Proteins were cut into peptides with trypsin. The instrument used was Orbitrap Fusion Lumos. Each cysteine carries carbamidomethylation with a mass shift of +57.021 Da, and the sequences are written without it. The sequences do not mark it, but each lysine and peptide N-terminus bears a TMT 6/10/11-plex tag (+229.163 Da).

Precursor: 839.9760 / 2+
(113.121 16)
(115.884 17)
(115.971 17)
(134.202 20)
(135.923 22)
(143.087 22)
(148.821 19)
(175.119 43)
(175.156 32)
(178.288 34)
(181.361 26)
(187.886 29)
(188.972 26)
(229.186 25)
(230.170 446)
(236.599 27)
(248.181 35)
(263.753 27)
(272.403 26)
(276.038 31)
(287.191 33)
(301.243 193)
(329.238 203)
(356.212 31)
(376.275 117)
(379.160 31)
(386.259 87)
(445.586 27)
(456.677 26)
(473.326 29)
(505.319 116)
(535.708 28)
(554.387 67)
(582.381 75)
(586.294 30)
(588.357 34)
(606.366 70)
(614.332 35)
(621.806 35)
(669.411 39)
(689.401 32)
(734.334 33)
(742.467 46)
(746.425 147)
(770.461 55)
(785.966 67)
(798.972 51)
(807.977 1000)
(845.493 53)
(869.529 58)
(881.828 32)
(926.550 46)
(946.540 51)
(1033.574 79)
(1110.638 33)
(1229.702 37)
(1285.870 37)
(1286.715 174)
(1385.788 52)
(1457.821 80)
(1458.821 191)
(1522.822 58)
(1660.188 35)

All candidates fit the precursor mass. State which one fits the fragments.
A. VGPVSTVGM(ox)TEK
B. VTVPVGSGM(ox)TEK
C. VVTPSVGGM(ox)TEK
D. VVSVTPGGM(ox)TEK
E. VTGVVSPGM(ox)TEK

Candidate A. How many b and y ions match? 10 for A, 6 for B, 6 for C, 6 for D and 6 for E.

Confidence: 99%
Fragment assignments: 230.17 = tag ion, 301.24 = a1, 329.24 = b1, 376.28 = y1, 386.26 = b2, 505.32 = y2, 554.39 = a4, 582.38 = b4, 588.36 = y3-H2O, 606.37 = y3, 669.41 = b5, 689.40 = y4-CH4SO, 742.47 = a6, 746.43 = y5-CH4SO, 770.46 = b6, 807.98 = prec-CH4SO++, 845.49 = y6-CH4SO, 869.53 = b7, 926.55 = b8, 946.54 = y7-CH4SO, 1033.57 = y8-CH4SO, 1110.64 = b10-CH4SO, 1286.72 = y11-CH4SO